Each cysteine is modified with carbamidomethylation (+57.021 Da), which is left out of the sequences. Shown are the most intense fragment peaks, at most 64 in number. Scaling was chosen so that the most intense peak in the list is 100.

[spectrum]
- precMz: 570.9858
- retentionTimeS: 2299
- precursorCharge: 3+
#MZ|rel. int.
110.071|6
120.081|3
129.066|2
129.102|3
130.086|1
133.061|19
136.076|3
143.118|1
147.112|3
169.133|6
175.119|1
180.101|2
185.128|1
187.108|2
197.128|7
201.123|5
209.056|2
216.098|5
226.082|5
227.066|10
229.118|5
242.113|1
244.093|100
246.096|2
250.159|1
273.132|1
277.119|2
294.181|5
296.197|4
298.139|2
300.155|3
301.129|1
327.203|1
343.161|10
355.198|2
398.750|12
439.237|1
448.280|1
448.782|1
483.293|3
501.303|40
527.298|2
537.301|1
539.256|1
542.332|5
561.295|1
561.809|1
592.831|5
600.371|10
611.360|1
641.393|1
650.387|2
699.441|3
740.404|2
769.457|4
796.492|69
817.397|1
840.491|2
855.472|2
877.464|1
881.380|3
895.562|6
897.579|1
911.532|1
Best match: HYLLPPIHEVIHSR, tentative
Neutral mass: 1709.936 Da
Marked peaks: immonium H 110.071 | y10++ 592.831 | immonium Y 136.076 | b4 527.298 | y6 740.404 | a2 273.132 | y7++ 439.237 | y7 877.464 | b2 301.129 | y1 175.119 | y5 611.360

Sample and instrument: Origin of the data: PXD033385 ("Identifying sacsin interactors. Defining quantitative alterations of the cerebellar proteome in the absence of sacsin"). Organisms in this study: Homo sapiens and Mus musculus. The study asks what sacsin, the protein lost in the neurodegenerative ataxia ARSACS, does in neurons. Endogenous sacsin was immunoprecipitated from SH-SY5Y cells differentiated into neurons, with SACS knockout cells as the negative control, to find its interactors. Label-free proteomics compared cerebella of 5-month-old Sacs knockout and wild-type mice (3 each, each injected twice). Sample details: strain: C57BL/6; material: cerebellum; genotype: Sacs knockout; extract: whole tissue lysate (8 M urea); method: Orbitrap Exploris 480. The proteins were cleaved with trypsin. How were the ions fragmented? By HCD.